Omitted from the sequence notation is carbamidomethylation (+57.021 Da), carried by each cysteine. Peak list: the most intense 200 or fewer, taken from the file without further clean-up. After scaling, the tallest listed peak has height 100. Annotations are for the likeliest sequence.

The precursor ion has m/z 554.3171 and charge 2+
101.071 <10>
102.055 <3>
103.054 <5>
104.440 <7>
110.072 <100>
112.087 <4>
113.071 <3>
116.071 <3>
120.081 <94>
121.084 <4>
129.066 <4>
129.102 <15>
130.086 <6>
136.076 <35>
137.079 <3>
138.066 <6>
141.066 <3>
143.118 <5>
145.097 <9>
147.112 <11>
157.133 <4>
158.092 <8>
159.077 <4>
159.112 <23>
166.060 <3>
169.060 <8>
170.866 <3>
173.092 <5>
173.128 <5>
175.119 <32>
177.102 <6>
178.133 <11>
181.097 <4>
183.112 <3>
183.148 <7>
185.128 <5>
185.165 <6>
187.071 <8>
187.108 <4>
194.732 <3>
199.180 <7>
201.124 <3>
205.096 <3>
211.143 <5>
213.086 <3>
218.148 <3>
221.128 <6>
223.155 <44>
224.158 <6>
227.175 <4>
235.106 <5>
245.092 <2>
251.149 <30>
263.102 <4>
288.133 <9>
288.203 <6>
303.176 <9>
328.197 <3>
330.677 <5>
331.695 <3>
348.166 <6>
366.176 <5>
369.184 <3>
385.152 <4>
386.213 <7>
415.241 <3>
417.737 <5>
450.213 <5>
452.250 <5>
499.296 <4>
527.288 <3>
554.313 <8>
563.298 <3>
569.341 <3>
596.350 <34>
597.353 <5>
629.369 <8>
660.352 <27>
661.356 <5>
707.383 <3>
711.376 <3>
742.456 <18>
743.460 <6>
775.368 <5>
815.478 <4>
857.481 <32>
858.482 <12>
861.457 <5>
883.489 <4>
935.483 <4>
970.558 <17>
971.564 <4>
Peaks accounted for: 175.119 -> y1+ +R; 288.203 -> y2+ +I; 629.369 -> y7+; 742.456 -> y8+ +L; 857.481 -> y9+ +D; 970.558 -> y10+ +L; 251.149 -> b2+ +HL; 366.176 -> b3+ +D; 158.092 -> y1-NH3+; 328.197 -> y3-NH3+; 348.166 -> b3-H2O+; 223.155 -> a2+; 554.313 -> parent++; 110.072 -> imm(H); 112.087 -> imm(R-NH3); 224.158 -> a2+ 13C; 743.460 -> y8+ 13C; 858.482 -> y9+ 13C; 971.564 -> y10+ 13C
Suggested sequence: HLDLGGGLGIR - confident, 99%
Mods: none; Elemental formula: C48H82N16O14; Monoisotopic mass: 1106.6196 Da; Share of listed intensity explained: 39%; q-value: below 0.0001; From protein: Diaminopimelate decarboxylase (lysA, A0ABR4RG61); Position in protein: 245-255; Protein's organism: Bordetella bronchiseptica; Precursor neutral mass: 1106.620 Da

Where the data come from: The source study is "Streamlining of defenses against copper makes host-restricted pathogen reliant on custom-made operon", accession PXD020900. Organism: Bordetella bronchiseptica. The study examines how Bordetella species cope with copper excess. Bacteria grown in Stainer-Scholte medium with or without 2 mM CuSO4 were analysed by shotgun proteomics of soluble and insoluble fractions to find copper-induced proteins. The sample: material: cells; medium: Stainer-Scholte medium. Peptides were produced with trypsin as the protease. Tandem mass spectra were obtained on Q Exactive.